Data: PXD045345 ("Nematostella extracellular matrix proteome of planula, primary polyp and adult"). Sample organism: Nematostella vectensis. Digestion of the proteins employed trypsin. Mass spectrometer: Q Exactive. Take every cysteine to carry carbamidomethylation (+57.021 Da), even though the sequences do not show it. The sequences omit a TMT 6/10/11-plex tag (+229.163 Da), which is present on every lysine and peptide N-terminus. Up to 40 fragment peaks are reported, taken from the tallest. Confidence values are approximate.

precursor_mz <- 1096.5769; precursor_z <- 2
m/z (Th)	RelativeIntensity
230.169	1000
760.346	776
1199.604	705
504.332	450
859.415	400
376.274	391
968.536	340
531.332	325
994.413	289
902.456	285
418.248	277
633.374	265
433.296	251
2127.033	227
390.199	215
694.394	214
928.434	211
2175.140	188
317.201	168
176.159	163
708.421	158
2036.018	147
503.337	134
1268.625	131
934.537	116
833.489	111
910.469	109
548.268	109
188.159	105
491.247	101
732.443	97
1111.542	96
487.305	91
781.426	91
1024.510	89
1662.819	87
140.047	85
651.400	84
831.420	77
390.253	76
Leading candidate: STLYSENSFTTVEQK
Posterior probability: 99%
Could also be: -
Mods: only the fixed ones
Formula: C91[13C]8H156N20[15N]2O33
Calculated monoisotopic mass: 2191.1414 Da
Intensity explained: 44%
Observed mass: 2191.139 Da
Fragment matches:
- 230.169: intact tag
- 504.332: y2
- 376.274: y1
- 531.332: b3
- 418.248: b2
- 633.374: y3
- 694.394: b4
- 317.201: b1
- 503.337: a3
- 934.537: y6
- 833.489: y5
- 910.469: b6
- 732.443: y4
- 1111.542: b8
- 487.305: y2-NH3
- 781.426: b5
- 1024.510: b7
- 390.253: a2